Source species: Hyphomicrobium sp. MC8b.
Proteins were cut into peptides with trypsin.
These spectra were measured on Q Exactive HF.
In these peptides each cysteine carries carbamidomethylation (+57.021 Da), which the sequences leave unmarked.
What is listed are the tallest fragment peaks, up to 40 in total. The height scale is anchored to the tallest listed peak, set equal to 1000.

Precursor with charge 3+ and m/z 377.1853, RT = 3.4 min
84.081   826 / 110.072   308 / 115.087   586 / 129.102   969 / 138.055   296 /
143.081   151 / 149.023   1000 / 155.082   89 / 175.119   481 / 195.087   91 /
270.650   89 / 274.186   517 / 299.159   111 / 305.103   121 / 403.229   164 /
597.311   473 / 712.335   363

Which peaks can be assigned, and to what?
[(175.119, "y1 +R"), (274.186, "y2 +V"), (403.229, "y3 +E"), (270.650, "y4^2+ +H"), (597.311, "y5 +G"), (299.159, "y5^2+"), (712.335, "y6 +D"), (143.081, "b2 +AA"), (115.087, "a2"), (195.087, "GH internal"), (84.081, "immonium K-NH3"), (110.072, "immonium H")]

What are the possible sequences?
AAM(ox)KDGHEVR
Match probability: 0.99
Could also be: none close

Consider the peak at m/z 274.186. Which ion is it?
The ion y2 accounts for m/z 274.186: the last 2 residues (VR), charge 1+.